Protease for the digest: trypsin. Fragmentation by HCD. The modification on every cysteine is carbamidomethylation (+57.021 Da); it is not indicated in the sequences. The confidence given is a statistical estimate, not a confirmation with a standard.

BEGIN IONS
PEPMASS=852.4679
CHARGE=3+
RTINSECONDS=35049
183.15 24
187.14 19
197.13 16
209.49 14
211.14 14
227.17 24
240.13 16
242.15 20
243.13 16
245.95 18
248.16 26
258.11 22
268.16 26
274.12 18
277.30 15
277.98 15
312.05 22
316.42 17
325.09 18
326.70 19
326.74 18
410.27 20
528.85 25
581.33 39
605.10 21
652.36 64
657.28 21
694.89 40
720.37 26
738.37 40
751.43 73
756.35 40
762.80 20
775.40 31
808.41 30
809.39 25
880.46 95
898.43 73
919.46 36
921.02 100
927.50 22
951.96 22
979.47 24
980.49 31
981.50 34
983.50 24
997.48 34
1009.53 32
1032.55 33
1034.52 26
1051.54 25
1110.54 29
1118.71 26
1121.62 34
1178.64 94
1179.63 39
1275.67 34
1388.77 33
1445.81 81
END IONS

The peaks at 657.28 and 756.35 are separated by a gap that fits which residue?
Subtraction gives 99.07, which matches the residue mass of valine (V) (99.07).

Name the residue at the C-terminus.
That is lysine (K).

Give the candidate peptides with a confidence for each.
  ADGLGAGDVAAVLGPLGLQEVASFVTK (very high, 99%)

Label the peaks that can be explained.
| m/z | ion |
|---|---|
| 880.46 | y8 |
| 1178.64 | y11 |
| 1445.81 | y14 |
| 751.43 | y7 |
| 898.43 | b11 |
| 652.36 | y6 |
| 694.89 | y13++ |
| 756.35 | b9 |
| 581.33 | y5 |
| 1121.62 | y10 |
| 997.48 | b12 |
| 1388.77 | y13 |
| 268.16 | internal LGP |
| 248.16 | y2 |
| 979.47 | b12-H2O |
| 183.15 | internal PL-CO |
| 258.11 | internal QE |
| 657.28 | b8 |
| 242.15 | internal LQ |
| 211.14 | internal PL |

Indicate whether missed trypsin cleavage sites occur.
Count: 0.

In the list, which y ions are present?
y2, y5, y6, y7, y8, y10, y11, y13 and y14.

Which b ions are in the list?
b8, b9, b11 and b12.

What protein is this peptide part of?
Thiamine-triphosphatase (THTPA, Q9BU02), residues 98 to 124.